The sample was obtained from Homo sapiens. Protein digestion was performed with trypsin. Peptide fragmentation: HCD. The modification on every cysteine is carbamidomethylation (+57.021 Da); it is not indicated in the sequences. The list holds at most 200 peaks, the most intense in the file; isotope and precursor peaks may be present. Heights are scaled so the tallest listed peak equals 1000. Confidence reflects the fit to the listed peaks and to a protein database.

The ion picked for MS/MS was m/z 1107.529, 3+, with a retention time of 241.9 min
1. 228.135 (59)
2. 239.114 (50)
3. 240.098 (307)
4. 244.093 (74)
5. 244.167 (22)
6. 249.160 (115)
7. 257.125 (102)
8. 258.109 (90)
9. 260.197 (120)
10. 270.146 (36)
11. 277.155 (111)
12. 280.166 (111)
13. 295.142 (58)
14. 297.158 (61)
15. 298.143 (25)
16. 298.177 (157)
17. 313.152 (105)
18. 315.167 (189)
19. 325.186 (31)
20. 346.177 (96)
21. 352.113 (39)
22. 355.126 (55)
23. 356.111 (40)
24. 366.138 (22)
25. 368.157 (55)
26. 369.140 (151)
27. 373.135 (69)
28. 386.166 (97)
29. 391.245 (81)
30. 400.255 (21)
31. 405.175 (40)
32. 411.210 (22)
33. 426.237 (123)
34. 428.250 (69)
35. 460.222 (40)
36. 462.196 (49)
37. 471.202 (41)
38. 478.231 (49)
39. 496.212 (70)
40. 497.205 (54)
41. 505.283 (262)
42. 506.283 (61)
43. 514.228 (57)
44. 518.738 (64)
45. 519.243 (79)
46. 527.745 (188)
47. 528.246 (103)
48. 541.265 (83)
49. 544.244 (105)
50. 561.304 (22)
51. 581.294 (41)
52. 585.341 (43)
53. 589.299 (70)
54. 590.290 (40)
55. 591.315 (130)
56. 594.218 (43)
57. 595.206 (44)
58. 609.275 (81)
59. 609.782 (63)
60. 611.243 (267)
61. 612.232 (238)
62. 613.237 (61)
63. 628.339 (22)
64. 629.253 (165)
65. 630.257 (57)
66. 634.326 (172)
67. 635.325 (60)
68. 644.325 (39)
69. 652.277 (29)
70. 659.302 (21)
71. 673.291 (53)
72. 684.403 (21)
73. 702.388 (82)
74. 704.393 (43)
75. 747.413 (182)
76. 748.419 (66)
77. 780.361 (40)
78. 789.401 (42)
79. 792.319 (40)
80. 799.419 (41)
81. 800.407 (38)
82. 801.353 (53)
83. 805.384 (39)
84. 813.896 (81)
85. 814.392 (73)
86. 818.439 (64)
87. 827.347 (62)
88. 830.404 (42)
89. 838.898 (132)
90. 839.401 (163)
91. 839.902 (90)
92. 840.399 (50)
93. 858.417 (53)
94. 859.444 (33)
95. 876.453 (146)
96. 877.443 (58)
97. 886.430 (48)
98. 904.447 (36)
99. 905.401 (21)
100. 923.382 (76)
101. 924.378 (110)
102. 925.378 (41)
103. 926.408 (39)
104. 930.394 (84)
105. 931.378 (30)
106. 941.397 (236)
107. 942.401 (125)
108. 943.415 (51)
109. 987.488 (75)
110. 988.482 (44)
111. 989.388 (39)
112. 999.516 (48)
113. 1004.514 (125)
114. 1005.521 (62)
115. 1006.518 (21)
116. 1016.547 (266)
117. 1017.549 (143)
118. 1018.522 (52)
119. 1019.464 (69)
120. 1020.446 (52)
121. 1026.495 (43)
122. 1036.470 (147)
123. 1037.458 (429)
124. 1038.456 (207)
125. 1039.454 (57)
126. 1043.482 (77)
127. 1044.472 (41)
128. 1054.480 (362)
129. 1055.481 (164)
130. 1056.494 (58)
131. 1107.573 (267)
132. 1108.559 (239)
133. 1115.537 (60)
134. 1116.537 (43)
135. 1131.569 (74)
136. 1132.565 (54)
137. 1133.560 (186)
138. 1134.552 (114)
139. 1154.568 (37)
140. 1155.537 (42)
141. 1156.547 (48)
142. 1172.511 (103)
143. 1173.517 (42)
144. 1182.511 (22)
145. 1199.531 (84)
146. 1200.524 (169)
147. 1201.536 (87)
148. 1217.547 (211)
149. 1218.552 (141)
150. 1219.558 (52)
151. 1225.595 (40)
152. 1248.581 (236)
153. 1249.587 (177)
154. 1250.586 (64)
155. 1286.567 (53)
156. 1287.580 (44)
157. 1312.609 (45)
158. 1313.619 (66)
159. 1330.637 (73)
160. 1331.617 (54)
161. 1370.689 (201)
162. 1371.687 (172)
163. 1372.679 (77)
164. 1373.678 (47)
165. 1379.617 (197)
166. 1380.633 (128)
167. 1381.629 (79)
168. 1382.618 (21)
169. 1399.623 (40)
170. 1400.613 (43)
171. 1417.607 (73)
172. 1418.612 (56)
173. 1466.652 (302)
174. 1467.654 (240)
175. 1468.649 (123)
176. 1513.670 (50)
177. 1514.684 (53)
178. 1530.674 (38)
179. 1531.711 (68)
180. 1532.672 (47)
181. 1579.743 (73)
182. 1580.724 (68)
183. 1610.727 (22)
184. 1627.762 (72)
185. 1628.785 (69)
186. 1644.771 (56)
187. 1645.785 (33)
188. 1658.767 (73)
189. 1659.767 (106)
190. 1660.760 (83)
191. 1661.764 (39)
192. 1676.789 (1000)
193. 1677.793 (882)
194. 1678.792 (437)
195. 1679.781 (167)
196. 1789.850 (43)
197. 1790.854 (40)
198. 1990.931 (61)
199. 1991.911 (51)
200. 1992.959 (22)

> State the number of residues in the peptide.
Its length is 28 residues.

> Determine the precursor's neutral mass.
Subtract 1.00728 from the m/z and multiply the result by 3: 3319.565 Da.

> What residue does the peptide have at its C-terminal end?
Lysine, written K.

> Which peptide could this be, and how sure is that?
QQEQDPTNLYISNLPLSMDEQELENMLK (probable, 90%); QQEQDPTNLYISNLPISMDEQELENMLK (outside chance, 5%)
These differ only by I and L, which have the same mass.

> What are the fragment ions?
y2: 260.197
y3: 391.245
y4: 505.283
y5: 634.326
y6: 747.413
y7: 876.453
y8: 1004.514
y9: 1133.560
y10: 1248.581
y11: 1379.617
y12: 1466.652
y13: 1579.743
y14: 1676.789
y14(2+): 838.898
y15: 1789.850
y17: 1990.931
b2: 257.125
b3: 386.166
b4: 514.228
b5: 629.253
b7: 827.347
b8: 941.397
b9: 1054.480
b10: 1217.547
b11: 1330.637
b13: 1531.711
b14: 1644.771
y8-NH3: 987.488
y9-H2O: 1115.537
y14-H2O: 1658.767
y14-NH3: 1659.767
y15-H2O(2+): 886.430
b2-H2O: 239.114
b2-NH3: 240.098
b3-H2O: 368.157
b3-NH3: 369.140
b4-H2O: 496.212
b4-NH3: 497.205
b5-H2O: 611.243
b5-NH3: 612.232
b8-H2O: 923.382
b8-NH3: 924.378
b9-H2O: 1036.470
b9-NH3: 1037.458
b10-H2O: 1199.531
b10-NH3: 1200.524
b11-H2O: 1312.609
b11-NH3: 1313.619
b12-NH3: 1400.613
b13-H2O: 1513.670
b13-NH3: 1514.684
b14-NH3: 1627.762
int. NL: 228.135
int. QD: 244.093
int. LY-CO: 249.160
int. QE: 258.109
int. LY: 277.155
int. PLS-H2O: 280.166
int. PTN-H2O: 295.142
int. ISN-H2O: 297.158
int. PLS: 298.177
int. PTN: 313.152
int. ISN: 315.167
int. NLP: 325.186
int. EQD-H2O: 355.126
int. EQD: 373.135
int. PTNL: 426.237
int. ISNL: 428.250
int. YISN: 478.231
int. PLSMD: 544.244
int. PTNLY: 589.299
int. PLSMDE: 673.291
int. PTNLYI: 702.388
y4 iso1: 506.283
b5-NH3 iso1: 613.237
b5 iso1: 630.257
y5 iso1: 635.325
y6 iso1: 748.419
y14(2+) iso1: 839.401
y14(2+) iso2: 839.902
y14(2+) iso3: 840.399
b8-NH3 iso1: 925.378
b8 iso1: 942.401
y8 iso1: 1005.521
y8 iso2: 1006.518
b9-NH3 iso1: 1038.456
b9-NH3 iso2: 1039.454
b9 iso1: 1055.481
y9-H2O iso1: 1116.537
b10-NH3 iso1: 1201.536
b10 iso1: 1218.552
b10 iso2: 1219.558
y10 iso1: 1249.587
y10 iso2: 1250.586
y12 iso1: 1467.654
y12 iso2: 1468.649
b14 iso1: 1645.785
y14-NH3 iso1: 1660.760
y14-NH3 iso2: 1661.764
y14 iso1: 1677.793
y14 iso2: 1678.792
y14 iso3: 1679.781
y15 iso1: 1790.854

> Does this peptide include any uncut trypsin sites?
None.

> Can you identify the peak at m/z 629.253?
m/z 629.253 = b5; the first 5 residues (QQEQD), charge 1+.

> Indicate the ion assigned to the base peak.
m/z 1676.789 corresponds to y14, i.e. the last 14 residues (PLSMDEQELENMLK), charge 1+.